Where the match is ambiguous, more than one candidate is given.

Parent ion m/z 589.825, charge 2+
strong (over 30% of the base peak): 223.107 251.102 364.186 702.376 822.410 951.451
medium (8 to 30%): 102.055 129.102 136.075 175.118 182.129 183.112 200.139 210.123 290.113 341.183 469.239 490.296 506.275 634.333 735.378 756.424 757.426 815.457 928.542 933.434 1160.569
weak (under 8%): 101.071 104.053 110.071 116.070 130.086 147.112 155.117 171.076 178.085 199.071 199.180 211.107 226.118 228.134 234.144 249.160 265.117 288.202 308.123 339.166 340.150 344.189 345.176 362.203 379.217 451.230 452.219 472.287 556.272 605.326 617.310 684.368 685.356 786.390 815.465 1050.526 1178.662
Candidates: {"SYLLPDKQSK": "high, 99%"}
Elemental formula: C53H87N13O17; Theoretical neutral mass: 1177.6343 Da; Matched intensity: 50%; Bonds covered: 8 of 9; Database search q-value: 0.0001; Neutral mass: 1177.635 Da; Residues whose order the peaks leave open: S1-Y2
Marked peaks: 147.112: y1, 234.144: y2, 362.203: y3, 490.296: y4, 605.326: y5, 702.376: y6, 815.465: y7, 928.542: y8, 251.102: b2, 364.186: b3, 129.102: y1-H2O, 130.086: y1-NH3, 344.189: y3-H2O, 345.176: y3-NH3, 472.287: y4-H2O, 684.368: y6-H2O, 685.356: y6-NH3, 223.107: a2, 341.183: internal PDK, 469.239: internal PDKQ, 556.272: internal PDKQS, 101.071: immonium Q, 136.075: immonium Y

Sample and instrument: Species: Homo sapiens. The sample: strain: peripheral blood mononuclear cells; material: whole cell lysate; extract: affinity pull-down on immobilised UNC0965 (biotinylated UNC0638). The protease used was trypsin. MS instrument: Q Exactive. Charge deconvolution was applied to those fragments whose charge was readable.